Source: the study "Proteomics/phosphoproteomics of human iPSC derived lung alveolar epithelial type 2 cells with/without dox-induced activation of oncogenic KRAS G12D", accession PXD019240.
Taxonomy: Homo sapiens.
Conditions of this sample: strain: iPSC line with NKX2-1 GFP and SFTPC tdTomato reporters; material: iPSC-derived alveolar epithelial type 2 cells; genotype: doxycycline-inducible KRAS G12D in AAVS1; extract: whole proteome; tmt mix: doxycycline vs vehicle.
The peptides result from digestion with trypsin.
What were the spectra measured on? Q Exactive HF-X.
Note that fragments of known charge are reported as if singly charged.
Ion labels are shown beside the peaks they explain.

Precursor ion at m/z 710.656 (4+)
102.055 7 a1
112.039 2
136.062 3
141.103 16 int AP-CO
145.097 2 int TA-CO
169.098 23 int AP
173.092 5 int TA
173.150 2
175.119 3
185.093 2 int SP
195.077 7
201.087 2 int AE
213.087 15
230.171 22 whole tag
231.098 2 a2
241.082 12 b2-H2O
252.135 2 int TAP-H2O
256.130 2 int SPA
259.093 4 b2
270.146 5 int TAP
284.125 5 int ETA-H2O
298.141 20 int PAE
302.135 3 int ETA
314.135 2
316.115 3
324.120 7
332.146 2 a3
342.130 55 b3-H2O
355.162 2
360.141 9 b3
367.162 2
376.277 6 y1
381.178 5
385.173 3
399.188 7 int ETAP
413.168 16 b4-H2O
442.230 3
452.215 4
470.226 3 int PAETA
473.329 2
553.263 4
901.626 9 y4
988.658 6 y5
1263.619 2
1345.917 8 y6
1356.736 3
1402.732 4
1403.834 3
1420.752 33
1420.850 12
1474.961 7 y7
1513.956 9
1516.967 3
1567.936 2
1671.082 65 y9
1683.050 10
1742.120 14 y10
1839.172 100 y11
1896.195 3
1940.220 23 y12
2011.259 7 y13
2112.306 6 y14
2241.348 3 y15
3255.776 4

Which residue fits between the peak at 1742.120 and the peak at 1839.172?
Between the peaks lies a gap of 97.052, matching proline (P), for which the residue mass is 97.053.

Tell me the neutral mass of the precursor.
Result 2838.595 Da; calc: (m/z − 1.00728) × 4.

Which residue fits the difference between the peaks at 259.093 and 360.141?
The match is threonine (T): gap 101.048, residue mass 101.048.

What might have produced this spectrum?
(+42.01)-SETAPAETATPAPVEK(+229.16)SPAK(+229.16)K(+229.16)
Assignment confidence: 99%

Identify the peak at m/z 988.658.
The annotation at m/z 988.658 is y5, which stands for the last 5 residues (SPAKK), charge 1+.